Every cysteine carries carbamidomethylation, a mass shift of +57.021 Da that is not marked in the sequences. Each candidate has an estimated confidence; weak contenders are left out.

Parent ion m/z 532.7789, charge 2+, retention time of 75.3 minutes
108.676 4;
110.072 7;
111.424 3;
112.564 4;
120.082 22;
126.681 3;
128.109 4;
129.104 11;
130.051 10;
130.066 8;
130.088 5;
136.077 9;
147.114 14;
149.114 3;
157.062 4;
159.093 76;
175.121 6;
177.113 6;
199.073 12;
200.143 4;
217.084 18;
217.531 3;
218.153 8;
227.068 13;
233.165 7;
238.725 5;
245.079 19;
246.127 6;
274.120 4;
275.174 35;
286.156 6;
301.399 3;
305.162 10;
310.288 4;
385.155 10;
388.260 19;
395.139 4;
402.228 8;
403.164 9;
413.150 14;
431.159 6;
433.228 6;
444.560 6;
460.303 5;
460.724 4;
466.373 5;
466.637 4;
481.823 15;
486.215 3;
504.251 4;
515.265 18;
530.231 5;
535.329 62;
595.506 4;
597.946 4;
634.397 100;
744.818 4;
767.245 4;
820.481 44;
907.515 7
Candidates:
#1 [+42.0106]-DSWVFIGAK - 99%
Mods: acetylation on the N-terminus
Theoretical neutral mass: 1063.5338 Da
Precursor mass error: +8.8 ppm
Intensity explained: 73%
From protein: Protein FAM3D (FAM3D, Q96BQ1)
Position in protein: 177-185
Organism: Homo sapiens
Order not shown by the fragments: none
Peak labels: 120.082 [imm F]; 129.104 [y1-H2O]; 130.051 [a1]; 130.088 [y1-NH3]; 147.114 [y1]; 159.093 [imm W]; 200.143 [y2-H2O]; 217.084 [a2]; 218.153 [y2]; 227.068 [b2-H2O]; 245.079 [b2]; 246.127 [SW-CO internal]; 274.120 [SW internal]; 275.174 [y3]; 286.156 [WV internal]; 388.260 [y4]; 402.228 [y7-NH3 2+]; 403.164 [a3]; 413.150 [b3-H2O]; 431.159 [b3]; 433.228 [WVF internal]; 530.231 [b4]; 535.329 [y5]; 634.397 [y6]; 820.481 [y7]; 907.515 [y8]

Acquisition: The sample was obtained from Homo sapiens. Proteins were digested with trypsin. The technique used to fragment the peptides was HCD.